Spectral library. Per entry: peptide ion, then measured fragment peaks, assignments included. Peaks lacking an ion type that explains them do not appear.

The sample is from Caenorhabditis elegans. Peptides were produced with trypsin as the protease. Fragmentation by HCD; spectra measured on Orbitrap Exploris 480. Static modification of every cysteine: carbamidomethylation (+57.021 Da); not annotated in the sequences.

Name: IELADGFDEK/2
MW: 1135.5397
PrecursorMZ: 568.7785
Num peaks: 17
120.081 319 immonium F
129.101 315 y1-H2O
147.112 151 y1
157.133 98 internal LA-CO
185.129 90 internal LA
215.138 999 a2
243.133 842 b2
258.145 61 y2-H2O
276.155 109 y2
356.216 75 b3
391.179 89 y3
435.152 81 internal DGFD
595.267 270 y5
710.297 263 y6
781.333 359 y7
894.417 829 y8
1023.458 258 y9
Conf.: near certain

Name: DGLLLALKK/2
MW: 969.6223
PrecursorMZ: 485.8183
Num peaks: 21
129.102 733 y1-H2O
130.085 225 y1-NH3
145.060 86 a2
147.112 284 y1
173.055 180 b2
258.144 254 a3
275.206 254 y2
284.194 63 internal GLL
286.138 980 b3
298.210 201 internal LLA
343.251 111 y6++
388.290 130 y3
399.223 189 b4
399.792 102 y7++
411.291 88 internal LLLA
428.301 224 y8++
459.328 520 y4
476.809 60 precursor-H2O++
572.411 999 y5
685.494 986 y6
798.583 118 y7
Conf.: near certain